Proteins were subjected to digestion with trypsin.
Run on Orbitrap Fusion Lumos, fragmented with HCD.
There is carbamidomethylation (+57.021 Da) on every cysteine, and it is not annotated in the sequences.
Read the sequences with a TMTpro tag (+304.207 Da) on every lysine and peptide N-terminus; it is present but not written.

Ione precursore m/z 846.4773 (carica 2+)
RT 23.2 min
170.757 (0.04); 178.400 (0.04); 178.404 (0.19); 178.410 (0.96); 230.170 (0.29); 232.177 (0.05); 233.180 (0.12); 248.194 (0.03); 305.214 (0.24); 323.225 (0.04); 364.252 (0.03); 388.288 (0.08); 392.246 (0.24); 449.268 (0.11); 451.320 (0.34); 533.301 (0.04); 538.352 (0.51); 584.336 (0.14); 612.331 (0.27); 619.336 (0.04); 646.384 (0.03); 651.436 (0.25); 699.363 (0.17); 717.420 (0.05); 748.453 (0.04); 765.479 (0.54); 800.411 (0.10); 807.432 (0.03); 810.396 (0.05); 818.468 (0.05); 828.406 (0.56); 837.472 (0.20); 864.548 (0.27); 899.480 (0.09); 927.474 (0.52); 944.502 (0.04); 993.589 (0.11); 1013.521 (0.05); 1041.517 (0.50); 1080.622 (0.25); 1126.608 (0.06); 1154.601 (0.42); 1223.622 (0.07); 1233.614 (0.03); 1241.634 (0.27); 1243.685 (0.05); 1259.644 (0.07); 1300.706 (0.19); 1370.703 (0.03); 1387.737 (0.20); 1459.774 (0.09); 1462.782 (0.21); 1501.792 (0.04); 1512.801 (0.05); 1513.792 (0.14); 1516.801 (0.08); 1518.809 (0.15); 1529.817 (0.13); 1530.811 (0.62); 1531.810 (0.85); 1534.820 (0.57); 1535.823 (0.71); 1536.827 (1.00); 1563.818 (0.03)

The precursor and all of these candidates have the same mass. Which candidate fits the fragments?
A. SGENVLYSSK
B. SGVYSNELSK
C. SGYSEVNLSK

Option: C; peptide: SGYSEVNLSK.

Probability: 99%
Assigned peaks:
305.214: whole tag
364.252: a(1)
392.246: b(1)
449.268: b(2)
451.320: y(1)
538.352: y(2)
584.336: a(3)
612.331: b(3)
651.436: y(3)
699.363: b(4)
748.453: y(4)-NH3
765.479: y(4)
800.411: a(5)
810.396: b(5)-H2O
828.406: b(5)
837.472: precursor-H2O++
864.548: y(5)
899.480: a(6)
927.474: b(6)
993.589: y(6)
1013.521: a(7)
1041.517: b(7)
1080.622: y(7)
1126.608: a(8)
1154.601: b(8)
1223.622: b(9)-H2O
1241.634: b(9)
1243.685: y(8)
1300.706: y(9)